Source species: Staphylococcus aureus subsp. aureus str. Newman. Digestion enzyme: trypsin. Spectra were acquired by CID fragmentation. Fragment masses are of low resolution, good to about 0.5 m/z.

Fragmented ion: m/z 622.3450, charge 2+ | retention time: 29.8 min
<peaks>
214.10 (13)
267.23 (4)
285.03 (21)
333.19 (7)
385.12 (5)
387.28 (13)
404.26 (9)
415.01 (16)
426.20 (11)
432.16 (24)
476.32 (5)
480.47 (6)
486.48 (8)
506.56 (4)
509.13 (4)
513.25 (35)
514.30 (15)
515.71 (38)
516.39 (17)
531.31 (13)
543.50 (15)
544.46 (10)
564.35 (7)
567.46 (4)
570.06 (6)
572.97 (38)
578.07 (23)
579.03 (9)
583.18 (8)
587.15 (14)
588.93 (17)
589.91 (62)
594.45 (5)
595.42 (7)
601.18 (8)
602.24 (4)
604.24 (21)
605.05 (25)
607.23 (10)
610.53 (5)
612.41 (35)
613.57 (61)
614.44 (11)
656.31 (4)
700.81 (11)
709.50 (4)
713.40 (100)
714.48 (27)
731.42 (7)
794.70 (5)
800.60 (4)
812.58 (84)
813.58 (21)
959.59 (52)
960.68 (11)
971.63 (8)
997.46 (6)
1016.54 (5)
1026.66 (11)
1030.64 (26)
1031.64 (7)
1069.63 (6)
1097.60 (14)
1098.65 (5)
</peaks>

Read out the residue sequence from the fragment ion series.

With a charge of 2+, the precursor at m/z 622.3450 amounts to 1242.675 Da as a neutral molecule.

The y ladder begins at 19.018 (water plus a proton) and is read from the C-terminus:
y? 426.20: +407.18 = an unread stretch
y? 513.25: +87.05 = S
y? 612.41: +99.16 = V
y? 713.40: +100.99 = T
y? 812.58: +99.18 = V
y? 959.59: +147.01 = F
y? 1030.64: +71.05 = A
Difference between MH+ and the last y ion: 213.04 = a mass that would fit G + R, or N + V

Starting from a proton (1.007), the b series reads from the N-terminus:
b2 214.10: +213.09 = a mass that would fit G + R, or N + V
b3 285.03: +70.93 = A
b4 432.16: +147.13 = F
b5 531.31: +99.15 = V
b7 731.42: +200.11 = a mass that would fit A + E, or L/I + S, or T + V
b? 1026.66: +295.24 = an unread stretch
b? 1097.60: +70.94 = A
Delta (MH+ - H2O - last b): 128.07 = K/Q

Across the two ladders, b 1026.66 to the complement of y 426.20: 208.17 = a mass that would fit A + H

Partial sequence: [gap 213.09]AFVTVS[gap 208.17]A(K/Q).

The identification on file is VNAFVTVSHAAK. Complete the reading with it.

- VN: calculated 213.111, observed 213.09
- HA: calculated 208.096, observed 208.17
Peptide mass: 1242.672 Da (calculated).

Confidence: high
Ion assignments: y(7) at 713.40; y(8) at 812.58; parent-18(2+) at 613.57; y(9) at 959.59; y(10)(2+) at 515.71; y(11)(2+) at 572.97; y(6) at 612.41; y(5) at 513.25; y(7) iso1 at 714.48; y(10) at 1030.64; b(4) at 432.16; b(3) at 285.03; y(8) iso1 at 813.58; b(11) at 1097.60; b(2) at 214.10; b(5) at 531.31; b(10) at 1026.66; y(9) iso1 at 960.68; y(4) at 426.20; a(4) at 404.26; y(6)-17 at 595.42; y(10) iso1 at 1031.64; b(7) at 731.42; y(9)(2+) at 480.47; a(11) at 1069.63; b(11) iso1 at 1098.65; y(6)-18 at 594.45; b(8)-18 at 800.60; b(3)-18 at 267.23